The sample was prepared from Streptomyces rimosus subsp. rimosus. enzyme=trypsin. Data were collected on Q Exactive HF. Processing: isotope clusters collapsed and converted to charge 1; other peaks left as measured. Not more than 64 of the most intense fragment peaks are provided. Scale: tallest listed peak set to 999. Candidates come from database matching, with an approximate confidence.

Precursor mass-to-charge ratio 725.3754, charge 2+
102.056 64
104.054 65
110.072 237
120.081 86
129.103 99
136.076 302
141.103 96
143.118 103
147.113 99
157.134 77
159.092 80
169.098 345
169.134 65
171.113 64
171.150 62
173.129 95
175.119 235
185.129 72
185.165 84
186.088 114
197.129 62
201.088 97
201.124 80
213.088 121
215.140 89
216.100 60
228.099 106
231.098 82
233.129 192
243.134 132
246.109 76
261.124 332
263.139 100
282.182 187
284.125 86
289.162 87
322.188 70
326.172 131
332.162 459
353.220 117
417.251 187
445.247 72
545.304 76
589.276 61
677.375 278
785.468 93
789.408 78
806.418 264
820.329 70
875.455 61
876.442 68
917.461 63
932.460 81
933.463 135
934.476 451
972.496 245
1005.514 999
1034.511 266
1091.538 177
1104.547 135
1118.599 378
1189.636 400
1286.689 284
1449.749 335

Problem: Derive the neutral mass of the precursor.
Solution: That works out to 1448.736 Da: (m/z − 1.00728) × 2.

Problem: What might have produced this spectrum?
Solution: YPAIAQEGQAVFR [99%]

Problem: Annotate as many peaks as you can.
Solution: 175.119: y1, 322.188: y2, 677.375: y6, 806.418: y7, 934.476: y8, 1005.514: y9, 1118.599: y10, 1189.636: y11, 1286.689: y12, 261.124: b2, 332.162: b3, 445.247: b4, 233.129: a2, 417.251: a4, 1449.749: prec, 141.103: internal-PA-CO, 143.118: internal-AV-CO, 157.134: internal-AI-CO, 169.098: internal-PA, 171.113: internal-AV, 185.129: internal-AI, 186.088: internal-GQ, 282.182: internal-PAI, 353.220: internal-PAIA, 102.056: immonium E, 120.081: immonium F, 136.076: immonium Y

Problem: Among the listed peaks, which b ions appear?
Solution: b2, b3 and b4.

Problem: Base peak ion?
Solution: m/z 1005.514 is due to y9, that is, the last 9 residues (AQEGQAVFR), charge 1+.

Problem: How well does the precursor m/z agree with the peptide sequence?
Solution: The error is -3.4 ppm relative to the theoretical m/z of 725.3779.